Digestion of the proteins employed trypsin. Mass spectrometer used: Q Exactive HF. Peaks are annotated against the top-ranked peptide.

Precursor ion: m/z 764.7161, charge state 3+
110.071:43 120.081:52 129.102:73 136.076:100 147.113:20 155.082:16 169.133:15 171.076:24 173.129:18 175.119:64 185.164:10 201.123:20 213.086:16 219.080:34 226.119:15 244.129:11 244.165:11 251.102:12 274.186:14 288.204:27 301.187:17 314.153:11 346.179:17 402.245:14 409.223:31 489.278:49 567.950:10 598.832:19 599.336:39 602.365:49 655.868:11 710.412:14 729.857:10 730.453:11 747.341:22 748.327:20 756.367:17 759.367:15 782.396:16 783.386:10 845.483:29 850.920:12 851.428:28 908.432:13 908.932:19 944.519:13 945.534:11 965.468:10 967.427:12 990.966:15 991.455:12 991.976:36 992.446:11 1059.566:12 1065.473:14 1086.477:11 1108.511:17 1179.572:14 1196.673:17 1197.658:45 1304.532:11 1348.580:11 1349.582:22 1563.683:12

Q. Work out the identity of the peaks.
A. 110.071 is imm(H), 120.081 is imm(F), 136.076 is imm(Y), 175.119 is y1, 251.102 is b2, 274.186 is y2, 346.179 is b3-H2O, 402.245 is y4, 489.278 is y5, 602.365 is y6, 730.453 is y7, 782.396 is y15++, 845.483 is y8, 850.920 is y16++, 908.432 is y17++, 908.932 is y17++ isotope, 1059.566 is y10, 1086.477 is b10, 1348.580 is b12

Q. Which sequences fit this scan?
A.
#1 YSLLDHGEGNFDVDKLSGAVR [high, 99%]

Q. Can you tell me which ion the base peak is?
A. The peak at m/z 136.076 is imm(Y): the immonium ion of tyrosine.

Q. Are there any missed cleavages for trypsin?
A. Number missed: 1, directly after K15.

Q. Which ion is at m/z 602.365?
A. m/z 602.365 is assigned as y6, that is, the last 6 residues (LSGAVR), charge 1+.

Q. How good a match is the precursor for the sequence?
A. The calculated m/z comes out at 764.7134, for an error of +3.6 ppm.